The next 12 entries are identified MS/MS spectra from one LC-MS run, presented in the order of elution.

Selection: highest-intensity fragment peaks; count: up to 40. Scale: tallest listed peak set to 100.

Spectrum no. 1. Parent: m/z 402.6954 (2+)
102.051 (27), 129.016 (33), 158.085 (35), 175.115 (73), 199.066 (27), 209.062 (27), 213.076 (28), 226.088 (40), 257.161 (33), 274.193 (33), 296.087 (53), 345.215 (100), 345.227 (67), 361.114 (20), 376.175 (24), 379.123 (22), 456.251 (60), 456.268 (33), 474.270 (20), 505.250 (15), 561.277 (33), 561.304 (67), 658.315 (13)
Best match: ENSEAVR, probability 90%
Backbone bonds with an ion: 4 of 6
Precursor neutral mass: 803.376 Da
What each peak is: 257.161 (y2-NH3), 274.193 (y2), 345.227 (y3), 474.270 (y4), 561.304 (y5), 658.315 (y6-NH3)

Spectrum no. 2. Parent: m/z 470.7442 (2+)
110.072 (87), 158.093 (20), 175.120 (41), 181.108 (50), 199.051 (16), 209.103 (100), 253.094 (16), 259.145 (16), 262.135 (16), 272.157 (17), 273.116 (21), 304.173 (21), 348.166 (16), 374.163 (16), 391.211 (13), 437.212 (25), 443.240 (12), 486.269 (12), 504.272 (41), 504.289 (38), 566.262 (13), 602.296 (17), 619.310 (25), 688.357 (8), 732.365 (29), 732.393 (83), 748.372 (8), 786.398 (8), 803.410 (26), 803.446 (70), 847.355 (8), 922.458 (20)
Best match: HAIDLTDR, probability 99%
Backbone bonds with an ion: 5 of 7
Precursor neutral mass: 939.474 Da
What each peak is: 110.072 (imm H), 158.093 (y1-NH3), 175.120 (y1), 181.108 (a2), 209.103 (b2), 273.116 (y2-NH3), 304.173 (b3-H2O), 374.163 (y3-NH3), 437.212 (b4), 486.269 (y4-H2O), 504.272 (y4), 602.296 (y5-NH3), 619.310 (y5), 732.393 (y6), 748.372 (b7-H2O), 786.398 (y7-NH3), 803.410 (y7)

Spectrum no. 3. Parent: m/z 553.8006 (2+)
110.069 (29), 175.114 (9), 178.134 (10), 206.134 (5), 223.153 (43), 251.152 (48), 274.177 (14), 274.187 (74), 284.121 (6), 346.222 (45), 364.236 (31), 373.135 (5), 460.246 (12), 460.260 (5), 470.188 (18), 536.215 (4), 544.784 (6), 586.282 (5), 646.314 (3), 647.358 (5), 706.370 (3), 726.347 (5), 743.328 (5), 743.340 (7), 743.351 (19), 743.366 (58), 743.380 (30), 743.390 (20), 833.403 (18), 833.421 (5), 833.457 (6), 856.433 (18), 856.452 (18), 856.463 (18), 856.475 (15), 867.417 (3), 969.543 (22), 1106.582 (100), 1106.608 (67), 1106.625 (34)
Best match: HLIPADADVR, probability 99%
Backbone bonds with an ion: 7 of 9
Precursor neutral mass: 1105.587 Da
What each peak is: 110.069 (imm H), 175.114 (y1), 223.153 (a2), 251.152 (b2), 274.187 (y2), 284.121 (PAD internal), 346.222 (b3-H2O), 364.236 (b3), 373.135 (ADAD internal), 460.246 (y4), 470.188 (PADAD internal), 544.784 (parent-H2O(2+)), 646.314 (y6), 647.358 (b6), 726.347 (y7-NH3), 743.366 (y7), 833.421 (b8), 856.452 (y8), 969.543 (y9), 1106.582 (parent)

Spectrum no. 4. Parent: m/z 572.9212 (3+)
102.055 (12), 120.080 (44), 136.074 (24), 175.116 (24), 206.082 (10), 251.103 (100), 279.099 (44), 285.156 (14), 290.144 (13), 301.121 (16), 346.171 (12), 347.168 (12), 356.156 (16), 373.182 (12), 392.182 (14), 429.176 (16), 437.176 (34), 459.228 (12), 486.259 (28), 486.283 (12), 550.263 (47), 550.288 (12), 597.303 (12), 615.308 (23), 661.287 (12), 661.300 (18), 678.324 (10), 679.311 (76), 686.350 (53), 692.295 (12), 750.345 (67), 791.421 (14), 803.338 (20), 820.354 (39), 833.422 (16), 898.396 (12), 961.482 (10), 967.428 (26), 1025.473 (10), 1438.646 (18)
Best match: DYINGEQFAELM[Oxidation]DR, probability 99%
Backbone bonds with an ion: 10 of 13
Precursor neutral mass: 1715.742 Da
What each peak is: 102.055 (imm E), 120.080 (imm F), 136.074 (imm Y), 175.116 (y1), 251.103 (a2), 279.099 (b2), 285.156 (ING internal), 290.144 (y2), 347.168 (QFA internal), 373.182 (y3-CH4SO), 392.182 (b3), 429.176 (NGEQ internal), 437.176 (y3), 550.263 (y4), 615.308 (y5-CH4SO), 661.300 (y5-H2O), 679.311 (y5), 686.350 (y6-CH4SO), 692.295 (b6), 750.345 (y6), 803.338 (b7-NH3), 820.354 (b7), 833.422 (y7-CH4SO), 961.482 (y8-CH4SO), 967.428 (b8), 1025.473 (y8), 1438.646 (y12)

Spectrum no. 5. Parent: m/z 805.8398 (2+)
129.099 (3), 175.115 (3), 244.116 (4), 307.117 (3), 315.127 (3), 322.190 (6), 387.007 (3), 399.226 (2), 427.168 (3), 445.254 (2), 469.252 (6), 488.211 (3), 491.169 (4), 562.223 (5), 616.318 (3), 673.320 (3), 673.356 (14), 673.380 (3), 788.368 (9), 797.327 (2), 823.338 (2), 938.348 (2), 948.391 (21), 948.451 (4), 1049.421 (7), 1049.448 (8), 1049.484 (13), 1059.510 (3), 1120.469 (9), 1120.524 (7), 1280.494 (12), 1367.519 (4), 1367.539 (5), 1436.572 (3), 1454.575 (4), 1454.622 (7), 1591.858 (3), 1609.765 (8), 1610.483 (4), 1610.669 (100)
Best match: GVSSC[Carbamidomethyl]ATC[Carbamidomethyl]DGFFFR, probability 99%
Backbone bonds with an ion: 12 of 13
Precursor neutral mass: 1609.665 Da
What each peak is: 129.099 (a2), 175.115 (y1), 322.190 (y2), 469.252 (y3), 491.169 (b5), 562.223 (b6), 616.318 (y4), 673.356 (y5), 788.368 (y6), 797.327 (parent-NH3(2+)), 823.338 (b8), 938.348 (b9), 948.391 (y7), 1049.448 (y8), 1120.469 (y9), 1280.494 (y10), 1367.539 (y11), 1436.572 (b13), 1454.575 (y12), 1610.669 (parent)

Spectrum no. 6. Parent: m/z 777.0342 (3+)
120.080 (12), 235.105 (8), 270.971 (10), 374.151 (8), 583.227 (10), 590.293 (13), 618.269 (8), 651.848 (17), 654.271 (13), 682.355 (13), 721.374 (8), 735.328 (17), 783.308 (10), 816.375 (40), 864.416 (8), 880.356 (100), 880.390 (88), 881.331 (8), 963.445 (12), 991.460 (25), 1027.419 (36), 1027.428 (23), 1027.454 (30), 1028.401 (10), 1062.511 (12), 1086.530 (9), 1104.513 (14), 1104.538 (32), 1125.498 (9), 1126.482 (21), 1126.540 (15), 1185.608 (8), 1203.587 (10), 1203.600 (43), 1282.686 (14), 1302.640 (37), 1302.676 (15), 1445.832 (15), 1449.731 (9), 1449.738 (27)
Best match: YAGEAATAGAQLVVFPEATM[Oxidation]C[Carbamidomethyl]R, probability 90%
Backbone bonds with an ion: 10 of 21
Precursor neutral mass: 2328.081 Da
What each peak is: 120.080 (imm F), 235.105 (b2), 583.227 (y4), 654.271 (y5), 735.328 (b8), 783.308 (y6), 816.375 (y7-CH4SO), 880.356 (y7), 963.445 (a11), 991.460 (b11), 1027.428 (y8), 1062.511 (y9-CH4SO), 1086.530 (b12-H2O), 1104.538 (b12), 1126.482 (y9), 1185.608 (b13-H2O), 1203.600 (b13), 1302.676 (b14), 1449.731 (y12-NH3), 1449.738 (b15)

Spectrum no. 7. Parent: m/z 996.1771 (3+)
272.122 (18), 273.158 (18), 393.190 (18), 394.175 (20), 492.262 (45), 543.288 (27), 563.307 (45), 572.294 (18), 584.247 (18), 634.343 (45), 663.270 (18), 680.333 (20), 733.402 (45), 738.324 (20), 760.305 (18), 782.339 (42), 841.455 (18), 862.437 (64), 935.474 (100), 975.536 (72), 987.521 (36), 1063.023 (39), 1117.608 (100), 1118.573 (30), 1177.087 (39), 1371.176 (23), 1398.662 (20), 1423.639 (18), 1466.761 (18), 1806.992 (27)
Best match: DVLPDHLVEVPPANADDTIIEVAAVM[Oxidation]AR, probability 90%
Backbone bonds with an ion: 9 of 27
Precursor neutral mass: 2985.509 Da
What each peak is: 393.190 (y3), 492.262 (y4), 563.307 (y5), 634.343 (y6), 733.402 (y7), 862.437 (y8), 935.474 (y18(2+)), 975.536 (y9), 1063.023 (b20(2+)), 1117.608 (b10), 1118.573 (b21-H2O(2+)), 1177.087 (b22(2+)), 1371.176 (b26(2+))

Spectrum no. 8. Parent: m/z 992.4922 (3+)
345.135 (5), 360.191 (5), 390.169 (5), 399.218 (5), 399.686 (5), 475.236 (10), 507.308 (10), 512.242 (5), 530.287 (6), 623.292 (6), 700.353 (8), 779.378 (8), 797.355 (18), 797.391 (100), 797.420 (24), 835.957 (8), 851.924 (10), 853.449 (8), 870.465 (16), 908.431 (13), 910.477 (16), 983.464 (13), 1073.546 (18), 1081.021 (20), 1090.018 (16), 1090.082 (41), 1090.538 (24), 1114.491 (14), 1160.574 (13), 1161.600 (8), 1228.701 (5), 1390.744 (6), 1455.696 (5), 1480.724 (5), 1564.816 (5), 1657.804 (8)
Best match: NAGFDPARPTAFSAEGLLSYLPPQGQDR, probability 90%
Backbone bonds with an ion: 9 of 27
Precursor neutral mass: 2974.455 Da
What each peak is: 390.169 (b4), 475.236 (y4), 623.292 (b12(2+)), 700.353 (y6), 779.378 (y7-H2O), 797.391 (y7), 851.924 (b17(2+)), 908.431 (b18(2+)), 910.477 (y8), 1073.546 (y9), 1081.021 (b21-H2O(2+)), 1090.018 (b21(2+)), 1090.538 (b21(2+) 13C), 1160.574 (y10)

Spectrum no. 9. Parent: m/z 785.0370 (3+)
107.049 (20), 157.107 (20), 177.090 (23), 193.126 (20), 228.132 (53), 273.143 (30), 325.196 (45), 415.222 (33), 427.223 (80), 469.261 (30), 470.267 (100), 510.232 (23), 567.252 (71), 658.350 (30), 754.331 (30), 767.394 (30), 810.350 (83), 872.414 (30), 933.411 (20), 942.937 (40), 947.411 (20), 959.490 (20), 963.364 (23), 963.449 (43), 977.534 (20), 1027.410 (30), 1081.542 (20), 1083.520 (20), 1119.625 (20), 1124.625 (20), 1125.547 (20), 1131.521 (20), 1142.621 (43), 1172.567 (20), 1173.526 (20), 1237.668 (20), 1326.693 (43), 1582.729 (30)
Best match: LNLEPGM[Oxidation]TLLDIGC[Carbamidomethyl]GWGSTM[Oxidation]R, probability 90%
Backbone bonds with an ion: 8 of 20
Precursor neutral mass: 2352.089 Da
What each peak is: 157.107 (y1-H2O), 228.132 (b2), 470.267 (b4), 510.232 (y4), 567.252 (y5), 754.331 (b7-NH3), 810.350 (y7), 872.414 (b8), 933.411 (y17-H2O(2+)), 1027.410 (y9), 1081.542 (b10-NH3), 1326.693 (b12), 1582.729 (y14)

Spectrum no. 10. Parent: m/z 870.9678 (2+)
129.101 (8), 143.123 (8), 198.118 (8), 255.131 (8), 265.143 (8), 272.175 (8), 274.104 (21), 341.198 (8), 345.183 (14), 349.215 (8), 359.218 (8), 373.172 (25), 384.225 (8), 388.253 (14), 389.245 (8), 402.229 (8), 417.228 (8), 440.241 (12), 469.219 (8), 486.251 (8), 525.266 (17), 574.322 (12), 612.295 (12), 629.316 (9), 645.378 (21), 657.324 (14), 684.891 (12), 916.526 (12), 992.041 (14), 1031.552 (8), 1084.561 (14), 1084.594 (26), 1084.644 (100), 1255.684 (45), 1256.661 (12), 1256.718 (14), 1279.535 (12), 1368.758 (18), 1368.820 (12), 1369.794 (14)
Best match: SDAVLGNPATAVAWLAGK, probability 90%
Backbone bonds with an ion: 8 of 17
Precursor neutral mass: 1739.921 Da
What each peak is: 129.101 (y1-H2O), 274.104 (b3), 345.183 (a4), 373.172 (b4), 384.225 (VLGN internal), 388.253 (y4), 486.251 (b5), 525.266 (b6-H2O), 574.322 (y5), 645.378 (y6), 657.324 (b7), 684.891 (y14(2+)), 916.526 (y9), 1084.594 (y11), 1255.684 (y13), 1368.758 (y14)

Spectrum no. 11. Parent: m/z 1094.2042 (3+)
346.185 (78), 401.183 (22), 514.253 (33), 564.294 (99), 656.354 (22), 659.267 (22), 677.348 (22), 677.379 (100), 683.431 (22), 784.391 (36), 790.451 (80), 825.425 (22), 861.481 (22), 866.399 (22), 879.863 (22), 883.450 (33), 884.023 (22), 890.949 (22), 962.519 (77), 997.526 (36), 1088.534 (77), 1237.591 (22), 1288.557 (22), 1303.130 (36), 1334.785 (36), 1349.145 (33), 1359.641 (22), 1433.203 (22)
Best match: AGNSAIAAQVEM[Oxidation]EPDLEGM[Oxidation]GTTLTAILFAGNR, probability 90%
Backbone bonds with an ion: 14 of 31
Precursor neutral mass: 3279.591 Da
What each peak is: 346.185 (y3), 401.183 (b5), 514.253 (b6), 564.294 (y5), 656.354 (b8), 659.267 (PDLEGM[Oxidation] internal), 677.379 (y6), 784.391 (b9), 790.451 (y7), 825.425 (y16-H2O(2+)), 861.481 (y8), 866.399 (b10-NH3), 883.450 (b10), 890.949 (y17(2+)), 962.519 (y9), 1088.534 (parent-NH3(3+)), 1288.557 (b13), 1334.785 (y13)

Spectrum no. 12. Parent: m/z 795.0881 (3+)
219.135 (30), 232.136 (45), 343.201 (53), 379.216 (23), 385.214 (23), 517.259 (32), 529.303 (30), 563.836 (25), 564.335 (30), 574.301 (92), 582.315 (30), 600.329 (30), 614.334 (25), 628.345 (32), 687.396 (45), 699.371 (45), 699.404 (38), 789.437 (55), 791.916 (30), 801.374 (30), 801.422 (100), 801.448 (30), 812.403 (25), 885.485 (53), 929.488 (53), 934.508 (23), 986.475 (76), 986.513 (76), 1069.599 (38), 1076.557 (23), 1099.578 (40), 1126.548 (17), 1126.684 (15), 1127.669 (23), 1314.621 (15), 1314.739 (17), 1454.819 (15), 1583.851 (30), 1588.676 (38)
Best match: LSAASVAVADLASQLGGAGGLGDAVGR, probability 99%
Backbone bonds with an ion: 15 of 26
Precursor neutral mass: 2382.242 Da
What each peak is: 232.136 (y2), 343.201 (b4), 385.214 (y4-NH3), 517.259 (y5), 529.303 (b6), 574.301 (y6), 582.315 (b7-H2O), 600.329 (b7), 614.334 (y14(2+)), 687.396 (y7), 699.404 (b8), 789.437 (parent-NH3(3+)), 801.422 (y9), 885.485 (b10), 929.488 (y11), 986.513 (y12), 1069.599 (b12), 1099.578 (y13), 1126.548 (y26-H2O(2+)), 1314.739 (y15), 1454.819 (b16)

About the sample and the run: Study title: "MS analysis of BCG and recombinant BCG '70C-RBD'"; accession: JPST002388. The study checks expression of a recombinant fusion protein (MPB70 C-terminal region with the SARS-CoV-2 spike receptor-binding domain) in Mycobacterium bovis BCG. Culture filtrate and cell lysate of parental BCG and recombinant BCG 70C-RBD were separated by SDS-PAGE, and bands near 40 and 60 kDa were analysed by LC-MS/MS. Experimental condition: organism: Mycobacterium bovis BCG; medium: Sauton medium; extract: SDS-PAGE gel band, in-gel trypsin digest. The proteins underwent trypsin digestion. MS used: TripleTOF 5600.